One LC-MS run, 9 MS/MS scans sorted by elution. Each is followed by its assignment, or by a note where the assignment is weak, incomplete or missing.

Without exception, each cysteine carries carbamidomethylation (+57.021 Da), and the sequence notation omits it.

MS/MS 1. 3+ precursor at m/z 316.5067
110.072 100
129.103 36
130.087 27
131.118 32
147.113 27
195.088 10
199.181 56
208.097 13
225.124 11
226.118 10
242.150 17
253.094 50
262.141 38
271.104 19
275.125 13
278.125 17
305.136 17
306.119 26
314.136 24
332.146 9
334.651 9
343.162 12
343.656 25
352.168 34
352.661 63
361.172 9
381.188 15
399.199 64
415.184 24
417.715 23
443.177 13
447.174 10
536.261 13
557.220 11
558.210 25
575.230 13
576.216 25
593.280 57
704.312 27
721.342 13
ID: LLQGHHDK
Conf.: secure
Close rivals: -
Taxon: Homo sapiens
Neutral mass: 946.498 Da
Residues whose order the peaks leave open: none
Labelled peaks: 147.11: y1; 262.14: y2; 399.20: y3; 536.26: y4; 593.28: y5; 721.34: y6; 361.17: y6++; 417.72: y7++; 129.10: y1-H2O; 130.09: y1-NH3; 381.19: y3-H2O; 704.31: y6-NH3; 352.17: y6-H2O++; 352.66: y6-NH3++; 199.18: a2; 195.09: int GH; 242.15: int LQ; 253.09: int HD; 275.13: int HH; 332.15: int GHH; 447.17: int GHHD; 110.07: immonium H

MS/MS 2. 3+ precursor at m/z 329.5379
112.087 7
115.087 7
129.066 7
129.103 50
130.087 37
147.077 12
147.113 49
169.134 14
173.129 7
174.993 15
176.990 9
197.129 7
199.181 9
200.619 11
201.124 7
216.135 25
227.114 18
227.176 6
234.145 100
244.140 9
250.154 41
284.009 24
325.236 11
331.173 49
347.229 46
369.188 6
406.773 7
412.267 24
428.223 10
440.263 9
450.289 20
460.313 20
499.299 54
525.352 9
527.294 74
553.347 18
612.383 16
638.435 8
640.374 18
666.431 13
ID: SSRPVLLSK
Conf.: secure
Close rivals: -
Taxon: Homo sapiens
Neutral mass: 985.592 Da
Residues whose order the peaks leave open: none
Labelled peaks: 147.11: y1; 234.15: y2; 347.23: y3; 460.31: y4; 406.77: y7++; 450.29: y8++; 331.17: b3; 428.22: b4; 527.29: b5; 640.37: b6; 129.10: y1-H2O; 130.09: y1-NH3; 216.14: y2-H2O; 147.08: a2; 499.30: a5; 612.38: a6; 169.13: int PV-CO; 173.13: int LS-CO; 197.13: int PV; 199.18: int LL-CO; 201.12: int LS; 227.18: int LL; 244.14: int SR; 440.26: int SRPV; 112.09: immonium R-NH3

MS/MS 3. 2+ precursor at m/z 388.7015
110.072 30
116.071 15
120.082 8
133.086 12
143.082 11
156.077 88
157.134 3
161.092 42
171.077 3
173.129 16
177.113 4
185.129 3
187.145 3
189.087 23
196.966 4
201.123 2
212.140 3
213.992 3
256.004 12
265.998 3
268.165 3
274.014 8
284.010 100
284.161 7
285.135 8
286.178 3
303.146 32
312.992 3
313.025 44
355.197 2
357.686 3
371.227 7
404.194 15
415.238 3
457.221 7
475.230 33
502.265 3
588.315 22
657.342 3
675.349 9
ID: TSLATFH
Conf.: secure
Close rivals: -
Taxon: Homo sapiens
Neutral mass: 775.388 Da
Residues whose order the peaks leave open: none
Labelled peaks: 156.08: y1; 303.15: y2; 404.19: y3; 475.23: y4; 588.32: y5; 675.35: y6; 189.09: b2; 285.14: y2-H2O; 457.22: y4-H2O; 657.34: y6-H2O; 171.08: b2-H2O; 284.16: b3-H2O; 355.20: b4-H2O; 161.09: a2; 157.13: int LA-CO; 173.13: int SL-CO; 185.13: int LA; 201.12: int SL; 268.17: int LAT-H2O; 286.18: int LAT; 110.07: immonium H; 120.08: immonium F

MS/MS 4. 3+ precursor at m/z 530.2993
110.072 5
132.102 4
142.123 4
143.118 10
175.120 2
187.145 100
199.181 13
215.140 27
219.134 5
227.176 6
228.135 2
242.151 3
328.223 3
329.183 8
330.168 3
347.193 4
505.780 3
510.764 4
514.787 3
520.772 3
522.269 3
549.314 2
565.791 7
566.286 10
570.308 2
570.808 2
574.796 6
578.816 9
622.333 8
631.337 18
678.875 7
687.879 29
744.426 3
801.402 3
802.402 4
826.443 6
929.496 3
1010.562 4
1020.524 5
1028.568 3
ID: TLLLQGHHDKVQSL
Conf.: secure
Close rivals: -
Taxon: Homo sapiens
Neutral mass: 1587.876 Da
Residues whose order the peaks leave open: G6-H7, H8-V11
Labelled peaks: 132.10: y1; 219.13: y2; 347.19: y3; 826.44: y7; 1020.52: y9; 510.76: y9++; 574.80: y10++; 631.34: y11++; 687.88: y12++; 744.43: y13++; 215.14: b2; 328.22: b3; 329.18: y3-H2O; 330.17: y3-NH3; 565.79: y10-H2O++; 566.29: y10-NH3++; 622.33: y11-H2O++; 678.88: y12-H2O++; 187.15: a2; 199.18: int LL-CO; 227.18: int LL; 228.14: int VQ; 242.15: int LQ; 110.07: immonium H

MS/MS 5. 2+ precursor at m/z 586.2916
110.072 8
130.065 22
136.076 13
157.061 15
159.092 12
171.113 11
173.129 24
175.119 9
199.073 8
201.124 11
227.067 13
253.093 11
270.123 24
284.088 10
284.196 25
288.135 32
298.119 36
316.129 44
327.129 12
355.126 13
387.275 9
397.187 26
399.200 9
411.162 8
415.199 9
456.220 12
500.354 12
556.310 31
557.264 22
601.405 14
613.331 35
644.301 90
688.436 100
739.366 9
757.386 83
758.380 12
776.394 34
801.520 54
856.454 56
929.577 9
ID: EWVISTGHDK
Conf.: secure
Close rivals: -
Taxon: Homo sapiens
Neutral mass: 1170.569 Da
Residues whose order the peaks leave open: E1-W2, H8-K10
Labelled peaks: 399.20: y3; 456.22: y4; 557.26: y5; 644.30: y6; 757.39: y7; 856.45: y8; 316.13: b2; 415.20: b3; 739.37: y7-H2O; 298.12: b2-H2O; 397.19: b3-H2O; 288.14: a2; 173.13: int IS-CO; 201.12: int IS; 253.09: int HD; 411.16: int TGHD; 110.07: immonium H; 159.09: immonium W

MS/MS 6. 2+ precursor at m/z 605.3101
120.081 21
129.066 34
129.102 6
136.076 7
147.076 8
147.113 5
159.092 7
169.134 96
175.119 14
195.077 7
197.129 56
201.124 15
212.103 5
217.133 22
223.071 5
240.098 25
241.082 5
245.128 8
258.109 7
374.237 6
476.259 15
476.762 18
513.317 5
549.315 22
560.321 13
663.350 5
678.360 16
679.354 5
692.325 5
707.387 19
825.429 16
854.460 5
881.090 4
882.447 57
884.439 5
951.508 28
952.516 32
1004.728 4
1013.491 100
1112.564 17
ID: PVMGFEFQVR
Conf.: secure
Close rivals: -
Taxon: Homo sapiens
Neutral mass: 1208.606 Da
Residues whose order the peaks leave open: F7-V9
Labelled peaks: 175.12: y1; 549.32: y4; 678.36: y5; 825.43: y6; 882.45: y7; 1013.49: y8; 1112.56: y9; 197.13: b2; 169.13: a2; 120.08: immonium F
Likely also present: EQPFFWNIK, 2+, precursor 604.81. Ions: 147.11: y1; 258.11: b2; 560.32: y4; 707.39: y5; 854.46: y6; 951.51: y7

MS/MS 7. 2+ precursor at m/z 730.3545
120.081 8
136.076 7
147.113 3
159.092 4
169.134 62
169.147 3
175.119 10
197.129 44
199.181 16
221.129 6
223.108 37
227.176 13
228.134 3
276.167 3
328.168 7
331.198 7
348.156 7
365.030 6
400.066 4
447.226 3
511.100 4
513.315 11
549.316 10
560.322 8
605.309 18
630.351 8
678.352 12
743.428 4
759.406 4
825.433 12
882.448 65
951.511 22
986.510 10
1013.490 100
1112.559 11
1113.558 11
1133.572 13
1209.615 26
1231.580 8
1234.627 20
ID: SYPVMGFEFQVR
Conf.: secure
Close rivals: -
Taxon: Homo sapiens
Neutral mass: 1458.694 Da
Residues whose order the peaks leave open: S1-Y2, F9-V11
Labelled peaks: 175.12: y1; 549.32: y4; 678.35: y5; 825.43: y6; 882.45: y7; 1013.49: y8; 1112.56: y9; 1209.62: y10; 605.31: y10++; 348.16: b3; 447.23: b4; 223.11: a2; 169.13: int PV-CO; 197.13: int PV; 228.13: int QV; 328.17: int PVM; 120.08: immonium F; 136.08: immonium Y; 1113.56: y9 iso1

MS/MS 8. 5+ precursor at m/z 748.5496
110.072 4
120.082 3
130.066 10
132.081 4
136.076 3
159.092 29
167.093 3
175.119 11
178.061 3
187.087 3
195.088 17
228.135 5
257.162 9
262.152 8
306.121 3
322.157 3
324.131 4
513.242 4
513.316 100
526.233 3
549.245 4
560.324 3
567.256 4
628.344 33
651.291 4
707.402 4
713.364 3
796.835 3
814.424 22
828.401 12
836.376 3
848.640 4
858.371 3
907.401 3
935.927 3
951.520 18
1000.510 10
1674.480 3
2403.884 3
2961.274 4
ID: KEGFRMLSPEHAPAEMYDIM(+15.99)KTCWDADPLKR
Conf.: outside chance
Close rivals: KEGFRMLSPEHAPAEM(+15.99)YDIMKTCWDADPLKR (outside chance); KEGFRM(+15.99)LSPEHAPAEMYDIMKTCWDADPLKR (outside chance)
Neutral mass: 3737.712 Da
Labelled peaks under the best match: 175.12: y1; 1000.51: y8; 110.07: immonium H; 120.08: immonium F; 136.08: immonium Y; 159.09: immonium W

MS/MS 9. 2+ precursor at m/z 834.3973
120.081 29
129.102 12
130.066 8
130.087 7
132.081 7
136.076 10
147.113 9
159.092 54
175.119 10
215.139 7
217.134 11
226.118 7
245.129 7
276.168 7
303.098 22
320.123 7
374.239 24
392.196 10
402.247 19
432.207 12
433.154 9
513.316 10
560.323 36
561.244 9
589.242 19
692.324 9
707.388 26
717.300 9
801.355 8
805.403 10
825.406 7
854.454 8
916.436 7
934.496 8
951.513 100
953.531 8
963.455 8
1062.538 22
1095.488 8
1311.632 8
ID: (+43.01)-QKCEQPFFWNIK
Conf.: probable
Close rivals: -
Taxon: Homo sapiens
Neutral mass: 1666.780 Da
Residues whose order the peaks leave open: Q1-E4, N10-I11
Labelled peaks: 147.11: y1; 374.24: y3; 560.32: y4; 707.39: y5; 854.45: y6; 951.51: y7; 589.24: b4; 717.30: b5; 129.10: y1-H2O; 130.09: y1-NH3; 1062.54: y8-NH3; 432.21: a3; 561.24: a4; 825.41: p-H2O++; 217.13: int PF-CO; 226.12: int QP; 245.13: int PF; 392.20: int PFF; 692.32: int PFFWN; 805.40: int PFFWNI; 120.08: immonium F; 159.09: immonium W

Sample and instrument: Taxon: Homo sapiens. Fragmentation = HCD.